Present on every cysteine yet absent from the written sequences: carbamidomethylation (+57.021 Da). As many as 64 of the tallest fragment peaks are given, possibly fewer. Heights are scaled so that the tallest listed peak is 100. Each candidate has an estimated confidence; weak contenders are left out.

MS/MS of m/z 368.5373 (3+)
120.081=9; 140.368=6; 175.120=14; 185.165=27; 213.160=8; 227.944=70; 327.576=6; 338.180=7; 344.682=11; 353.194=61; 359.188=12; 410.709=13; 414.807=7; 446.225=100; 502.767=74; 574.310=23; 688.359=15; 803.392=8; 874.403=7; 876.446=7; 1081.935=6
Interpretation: VLADNPRYR
Estimated probability: 0.99
Modifications: none
Chemical formula: C48H78N16O14
Calculated mass: 1102.5883 Da
Error: +1.6 ppm
Backbone bonds with an ion: 6 of 8
Stretches of unproven order: N5-R7
Explained peaks:
m/z 446.23: y7²⁺
m/z 502.77: y8²⁺
m/z 353.19: y5²⁺
m/z 185.17: a2
m/z 574.31: y4-NH3
m/z 688.36: y5-NH3
m/z 175.12: y1
m/z 410.71: y6²⁺
m/z 344.68: y5-NH3²⁺
m/z 213.16: b2
m/z 803.39: y6-NH3
m/z 338.18: y2

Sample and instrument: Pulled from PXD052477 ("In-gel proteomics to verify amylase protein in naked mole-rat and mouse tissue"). Species in the dataset: Mus musculus and Heterocephalus glaber. Conditions of this sample: extract: in-gel tryptic digest. Cleavage enzyme: trypsin. Instrument = Orbitrap Exploris 480; fragmentation = HCD.